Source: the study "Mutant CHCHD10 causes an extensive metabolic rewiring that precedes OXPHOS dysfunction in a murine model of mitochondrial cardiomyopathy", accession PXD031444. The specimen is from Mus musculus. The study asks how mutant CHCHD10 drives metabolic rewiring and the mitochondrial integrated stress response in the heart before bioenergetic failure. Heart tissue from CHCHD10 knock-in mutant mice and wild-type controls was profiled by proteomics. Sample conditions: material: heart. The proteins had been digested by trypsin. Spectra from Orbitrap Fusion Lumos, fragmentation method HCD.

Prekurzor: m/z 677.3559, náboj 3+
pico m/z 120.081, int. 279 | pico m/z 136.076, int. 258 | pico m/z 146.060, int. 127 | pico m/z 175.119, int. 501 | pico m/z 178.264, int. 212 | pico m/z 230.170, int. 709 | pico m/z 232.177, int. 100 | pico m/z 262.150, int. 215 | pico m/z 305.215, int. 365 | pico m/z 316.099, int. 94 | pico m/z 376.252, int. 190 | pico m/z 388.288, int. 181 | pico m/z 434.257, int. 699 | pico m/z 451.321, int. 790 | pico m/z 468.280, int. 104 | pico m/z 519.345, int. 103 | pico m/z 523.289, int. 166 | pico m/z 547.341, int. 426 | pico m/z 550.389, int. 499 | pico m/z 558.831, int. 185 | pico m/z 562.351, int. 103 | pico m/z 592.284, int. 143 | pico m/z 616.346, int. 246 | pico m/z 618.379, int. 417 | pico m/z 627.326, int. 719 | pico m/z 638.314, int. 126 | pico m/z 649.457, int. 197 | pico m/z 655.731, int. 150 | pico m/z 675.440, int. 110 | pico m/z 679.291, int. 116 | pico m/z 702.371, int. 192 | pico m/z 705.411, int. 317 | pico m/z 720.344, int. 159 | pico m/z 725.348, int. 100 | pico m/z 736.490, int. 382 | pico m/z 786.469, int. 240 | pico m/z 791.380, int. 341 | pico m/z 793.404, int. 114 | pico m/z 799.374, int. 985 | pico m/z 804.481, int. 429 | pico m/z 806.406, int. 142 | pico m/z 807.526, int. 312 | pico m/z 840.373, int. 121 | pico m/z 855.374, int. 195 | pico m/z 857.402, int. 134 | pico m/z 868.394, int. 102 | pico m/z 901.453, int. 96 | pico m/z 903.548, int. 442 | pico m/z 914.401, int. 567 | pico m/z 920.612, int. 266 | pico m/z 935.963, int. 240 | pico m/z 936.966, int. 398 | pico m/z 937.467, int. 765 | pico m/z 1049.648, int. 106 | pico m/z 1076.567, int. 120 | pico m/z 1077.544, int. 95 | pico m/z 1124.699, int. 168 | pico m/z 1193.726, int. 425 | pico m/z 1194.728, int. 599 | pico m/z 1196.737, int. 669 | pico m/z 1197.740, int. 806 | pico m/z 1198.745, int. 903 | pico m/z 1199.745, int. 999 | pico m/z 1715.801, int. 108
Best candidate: [TMTpro]-YK[TMTpro]TDN[Deamidated]GDFASFR - 70%
Ion assignments:
799.37 y7
627.33 y5
914.40 y8
175.12 y1
305.22 tag ion
120.08 immonium F
136.08 immonium Y
616.35 b5++
702.37 b7++
558.83 b4++
468.28 b1